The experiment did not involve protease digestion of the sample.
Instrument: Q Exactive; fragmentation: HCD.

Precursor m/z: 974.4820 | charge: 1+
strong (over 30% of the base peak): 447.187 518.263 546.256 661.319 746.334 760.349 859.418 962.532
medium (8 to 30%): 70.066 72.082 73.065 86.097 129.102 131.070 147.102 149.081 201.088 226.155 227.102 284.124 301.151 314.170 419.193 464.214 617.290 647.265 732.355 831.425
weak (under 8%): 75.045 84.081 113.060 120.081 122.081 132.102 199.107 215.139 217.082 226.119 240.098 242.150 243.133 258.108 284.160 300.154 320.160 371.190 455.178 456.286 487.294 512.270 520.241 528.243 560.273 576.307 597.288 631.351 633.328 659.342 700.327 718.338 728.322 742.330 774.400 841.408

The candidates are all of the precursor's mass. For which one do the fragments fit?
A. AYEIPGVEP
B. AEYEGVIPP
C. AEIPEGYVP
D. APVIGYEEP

The answer is AEIPEGYVP, option C.

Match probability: 99%
Fragment ions:
ion	m/z
y2	215.139
y6	661.319
y7	774.400
b2	201.088
b3	314.170
b6	597.288
b7	760.349
b8	859.418
y5-H2O	546.256
b8-H2O	841.408
a7	732.355
a8	831.425
PEG internal	284.124
GYV internal	320.160
PEGY internal	447.187
immonium P	70.066
immonium V	72.082
immonium L/I	86.097